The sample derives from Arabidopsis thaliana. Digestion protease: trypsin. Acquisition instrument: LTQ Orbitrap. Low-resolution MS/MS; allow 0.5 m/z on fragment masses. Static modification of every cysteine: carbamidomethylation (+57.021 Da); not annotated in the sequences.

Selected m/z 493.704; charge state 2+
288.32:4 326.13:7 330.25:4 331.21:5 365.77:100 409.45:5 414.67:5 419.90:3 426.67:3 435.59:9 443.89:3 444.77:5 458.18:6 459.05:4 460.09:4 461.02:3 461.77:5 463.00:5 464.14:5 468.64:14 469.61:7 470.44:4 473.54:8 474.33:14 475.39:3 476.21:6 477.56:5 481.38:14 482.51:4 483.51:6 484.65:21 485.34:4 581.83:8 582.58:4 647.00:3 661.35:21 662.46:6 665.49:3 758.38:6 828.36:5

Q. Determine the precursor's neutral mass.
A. The neutral mass is 985.393 Da, from (m/z − 1.00728) × 2.

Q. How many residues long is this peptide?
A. Number of residues: 8.

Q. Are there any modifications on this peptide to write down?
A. Yes. The peptide carries the following: phosphorylation on S3 and oxidation on M6.

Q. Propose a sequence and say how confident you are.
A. ASS(+79.97)PEM(+15.99)IR (99%)

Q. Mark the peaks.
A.
  365.77 y6-H3PO4++
  661.35 y5
  484.65 precursor-H2O++
  435.59 y3
  326.13 b3
  662.46 y5 iso1
  828.36 y6
  288.32 y2

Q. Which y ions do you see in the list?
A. y2, y3, y5 and y6.